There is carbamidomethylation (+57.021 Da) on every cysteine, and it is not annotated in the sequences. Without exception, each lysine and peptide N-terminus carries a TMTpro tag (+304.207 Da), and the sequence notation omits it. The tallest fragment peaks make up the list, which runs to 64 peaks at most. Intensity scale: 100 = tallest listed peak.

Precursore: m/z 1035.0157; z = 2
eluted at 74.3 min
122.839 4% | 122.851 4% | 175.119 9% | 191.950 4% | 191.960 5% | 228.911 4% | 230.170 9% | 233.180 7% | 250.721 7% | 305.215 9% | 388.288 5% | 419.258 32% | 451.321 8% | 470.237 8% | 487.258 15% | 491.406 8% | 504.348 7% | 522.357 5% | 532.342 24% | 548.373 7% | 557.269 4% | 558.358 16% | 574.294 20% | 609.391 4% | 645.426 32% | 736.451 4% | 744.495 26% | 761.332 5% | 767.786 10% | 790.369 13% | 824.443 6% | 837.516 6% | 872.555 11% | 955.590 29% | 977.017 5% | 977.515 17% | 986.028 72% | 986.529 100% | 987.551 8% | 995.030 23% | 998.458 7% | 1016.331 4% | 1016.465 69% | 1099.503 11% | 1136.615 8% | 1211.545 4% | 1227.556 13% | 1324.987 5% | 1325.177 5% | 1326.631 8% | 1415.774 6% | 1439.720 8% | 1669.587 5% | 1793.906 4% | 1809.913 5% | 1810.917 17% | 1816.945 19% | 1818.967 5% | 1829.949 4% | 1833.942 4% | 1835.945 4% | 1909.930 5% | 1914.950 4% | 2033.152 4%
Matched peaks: 175.119 = y1; 487.258 = y4; 574.294 = y5; 790.369 = y7; 1016.465 = y9; 419.258 = b1; 532.342 = b2; 645.426 = b3; 744.495 = b4; 872.555 = b5; 470.237 = y4-NH3; 557.269 = y5-NH3; 998.458 = y9-H2O; 1099.503 = y10-H3PO4; 1227.556 = y11-H3PO4; 1326.631 = y12-H3PO4; 1439.720 = y13-H3PO4; 955.590 = b6-H3PO4; 504.348 = a2; 986.028 = precursor-H3PO4++; 305.215 = intact tag; 986.529 = precursor-H3PO4++ iso1
Sequence: NILVQT[Phospho]PESESPQSR
Posterior probability: 99%
Close rivals: n/a
Modifications: phosphorylation on T6
Calculated mass: 2068.0163 Da
Backbone bonds with an ion: 10 of 14
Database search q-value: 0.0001
Protein match: E3 ubiquitin-protein ligase TRIM9 (Trim9, Q8C7M3)
Residues: 36-50

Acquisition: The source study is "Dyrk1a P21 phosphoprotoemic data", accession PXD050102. Sample source (organism): Mus musculus. Whole brains snap-frozen, trypsin-digested, fractionated by solid-phase extraction; phosphopeptides enriched by site-specific antibody immunoaffinity (protein A beads); LC-MS/MS on Orbitrap Fusion. Recorded for this sample: material: whole brain; time: postnatal day 21; extract: phosphopeptide immunoaffinity enrichment. The digestion used trypsin. Setup: Orbitrap Fusion, HCD.